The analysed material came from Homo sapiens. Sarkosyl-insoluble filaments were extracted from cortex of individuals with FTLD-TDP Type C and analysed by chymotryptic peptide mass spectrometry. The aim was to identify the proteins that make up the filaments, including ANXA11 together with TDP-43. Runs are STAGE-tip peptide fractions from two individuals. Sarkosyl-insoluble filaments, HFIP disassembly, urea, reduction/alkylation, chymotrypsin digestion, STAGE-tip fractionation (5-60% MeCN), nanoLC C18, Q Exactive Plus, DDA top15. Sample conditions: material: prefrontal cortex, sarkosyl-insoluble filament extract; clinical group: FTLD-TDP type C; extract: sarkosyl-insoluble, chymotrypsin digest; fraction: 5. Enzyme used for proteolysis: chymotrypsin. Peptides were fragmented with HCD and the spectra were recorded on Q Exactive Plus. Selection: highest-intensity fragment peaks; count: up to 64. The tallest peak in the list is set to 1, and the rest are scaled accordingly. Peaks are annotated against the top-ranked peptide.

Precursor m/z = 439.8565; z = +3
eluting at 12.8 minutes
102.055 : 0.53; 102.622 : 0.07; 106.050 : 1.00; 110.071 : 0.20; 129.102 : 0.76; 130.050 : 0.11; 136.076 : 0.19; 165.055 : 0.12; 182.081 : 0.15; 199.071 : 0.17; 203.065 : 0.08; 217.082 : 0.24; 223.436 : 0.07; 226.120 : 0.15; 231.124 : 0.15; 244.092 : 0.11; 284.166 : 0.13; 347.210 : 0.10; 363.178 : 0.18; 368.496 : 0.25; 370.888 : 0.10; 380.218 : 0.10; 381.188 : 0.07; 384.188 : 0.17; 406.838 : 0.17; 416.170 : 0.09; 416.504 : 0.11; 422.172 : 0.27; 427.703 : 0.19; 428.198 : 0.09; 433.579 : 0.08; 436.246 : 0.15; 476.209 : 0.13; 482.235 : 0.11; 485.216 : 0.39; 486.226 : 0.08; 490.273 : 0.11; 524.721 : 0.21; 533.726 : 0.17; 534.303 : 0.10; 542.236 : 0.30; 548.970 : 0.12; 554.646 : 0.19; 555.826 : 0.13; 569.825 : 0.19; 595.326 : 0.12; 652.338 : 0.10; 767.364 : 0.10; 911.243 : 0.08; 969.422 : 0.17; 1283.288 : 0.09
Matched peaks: 102.055 [E immonium]; 106.050 [y1]; 110.071 [H immonium]; 203.065 [int(DS)]; 217.082 [y2-H2O]; 226.120 [b2-H2O]; 244.092 [int(NE)]; 363.178 [b3-H2O]; 381.188 [b3]; 384.188 [b7 2+]; 427.703 [b8 2+]; 476.209 [b9-H2O 2+]; 482.235 [b4]; 485.216 [b9 2+]; 533.726 [b10-NH3 2+]; 542.236 [b10 2+]; 595.326 [b5]; 652.338 [b6]; 767.364 [b7]; 969.422 [b9]
Match: DKHTLGDSDNES
Conf.: 99%
Modified residues: none
Calculated mass: 1316.5481 Da
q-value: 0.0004
Protein's organism: Homo sapiens